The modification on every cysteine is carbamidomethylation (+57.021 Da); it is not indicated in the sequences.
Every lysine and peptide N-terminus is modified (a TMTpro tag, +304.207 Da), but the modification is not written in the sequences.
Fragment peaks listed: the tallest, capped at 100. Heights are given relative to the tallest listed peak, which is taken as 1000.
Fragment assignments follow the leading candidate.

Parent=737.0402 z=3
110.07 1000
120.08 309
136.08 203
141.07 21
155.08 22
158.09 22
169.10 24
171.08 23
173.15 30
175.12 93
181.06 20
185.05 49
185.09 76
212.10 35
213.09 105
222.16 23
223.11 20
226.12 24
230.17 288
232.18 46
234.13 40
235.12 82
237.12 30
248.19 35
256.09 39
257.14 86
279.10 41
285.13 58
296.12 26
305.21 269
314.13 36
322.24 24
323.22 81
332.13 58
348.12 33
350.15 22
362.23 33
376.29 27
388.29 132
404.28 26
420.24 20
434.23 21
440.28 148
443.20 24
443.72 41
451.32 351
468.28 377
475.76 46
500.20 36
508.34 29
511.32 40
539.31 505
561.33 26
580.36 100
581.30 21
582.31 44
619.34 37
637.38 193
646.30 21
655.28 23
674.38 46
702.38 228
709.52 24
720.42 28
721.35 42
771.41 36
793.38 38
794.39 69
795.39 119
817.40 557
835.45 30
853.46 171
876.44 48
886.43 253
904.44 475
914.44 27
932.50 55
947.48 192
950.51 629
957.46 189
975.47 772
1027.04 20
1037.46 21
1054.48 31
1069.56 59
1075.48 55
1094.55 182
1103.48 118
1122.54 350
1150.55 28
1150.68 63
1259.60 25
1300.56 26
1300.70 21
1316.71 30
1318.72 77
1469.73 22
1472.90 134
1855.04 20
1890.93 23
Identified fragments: 451.32 is y1; 580.36 is y2; 637.38 is y3; 853.46 is y5; 950.51 is y6; 475.76 is y6²⁺; 468.28 is b1; 539.31 is b2; 702.38 is b3; 817.40 is b4; 904.44 is b5; 975.47 is b6; 1122.54 is b7; 1259.60 is b8; 720.42 is y4-H2O; 835.45 is y5-H2O; 932.50 is y6-H2O; 1069.56 is y7-H2O; 886.43 is b5-H2O; 957.46 is b6-H2O; 440.28 is a1; 511.32 is a2; 674.38 is a3; 876.44 is a5; 947.48 is a6; 1094.55 is a7; 185.09 is internal PD-CO; 213.09 is internal PD; 235.12 is internal HP; 257.14 is internal FH-CO; 279.10 is internal YD; 285.13 is internal FH; 296.12 is internal PDT-H2O; 314.13 is internal PDT; 350.15 is internal HPD; 443.20 is internal SAFH; 500.20 is internal PDTGE; 110.07 is imm H; 120.08 is imm F; 136.08 is imm Y; 305.21 is cleaved tag
Proposed peptide: YAYDSAFHPDTGEK - 0.99
Matched intensity: 76%; Backbone bonds with an ion: 12 of 13; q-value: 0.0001; Organism: Mus musculus

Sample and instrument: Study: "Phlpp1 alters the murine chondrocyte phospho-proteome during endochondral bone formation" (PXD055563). Organism of origin: Mus musculus. The sample: material: chondrocytes; extract: total protein (unenriched); fraction: 11. Protein cleavage by trypsin. The mass spectrometer was Orbitrap Fusion Lumos.